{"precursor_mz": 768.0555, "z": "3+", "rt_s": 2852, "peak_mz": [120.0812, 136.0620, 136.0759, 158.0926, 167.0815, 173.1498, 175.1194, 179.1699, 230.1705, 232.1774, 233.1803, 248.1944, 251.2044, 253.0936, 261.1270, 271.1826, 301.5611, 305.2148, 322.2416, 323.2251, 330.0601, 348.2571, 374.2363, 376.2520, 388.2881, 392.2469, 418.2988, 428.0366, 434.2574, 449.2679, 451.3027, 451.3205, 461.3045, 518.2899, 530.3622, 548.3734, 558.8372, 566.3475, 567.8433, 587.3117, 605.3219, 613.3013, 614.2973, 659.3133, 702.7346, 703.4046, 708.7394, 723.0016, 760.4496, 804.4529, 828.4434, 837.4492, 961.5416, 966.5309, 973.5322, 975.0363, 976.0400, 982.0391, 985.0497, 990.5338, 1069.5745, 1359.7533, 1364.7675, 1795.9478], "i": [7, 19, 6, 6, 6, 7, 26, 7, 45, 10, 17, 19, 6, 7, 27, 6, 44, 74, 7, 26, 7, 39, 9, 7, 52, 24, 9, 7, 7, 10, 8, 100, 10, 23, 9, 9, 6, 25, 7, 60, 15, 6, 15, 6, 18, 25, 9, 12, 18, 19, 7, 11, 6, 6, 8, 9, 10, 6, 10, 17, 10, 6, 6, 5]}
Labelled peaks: 451.3205 y1 +K[+304.2071] | 566.3475 y2 +D | 703.4046 y3 +H | 804.4529 y4 +T | 990.5338 y5 +W | 760.4496 y7++ +PK[+304.2071] | 392.2469 b1 +[+304.2071]-S | 449.2679 b2 +G | 518.2899 b3-H3PO4 | 1069.5745 int(PK[+304.2071]WTHD) | 305.2148 intact tag
Call: [+304.2071]-SGS[+79.9663]S[+79.9663]PK[+304.2071]WTHDK[+304.2071]
Confidence: very strong
Modified residues: a TMTpro tag on the N-terminus, phosphorylation on S3, phosphorylation on S4, a TMTpro tag on K6 and a TMTpro tag on K11
Backbone bonds with an ion: 8 of 10
Precursor neutral mass: 2301.145 Da

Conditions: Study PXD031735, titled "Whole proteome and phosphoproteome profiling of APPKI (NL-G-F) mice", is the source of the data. Organism of origin: Mus musculus. The proteins were cleaved with trypsin. Note that the data were acquired on Q Exactive HF with HCD fragmentation.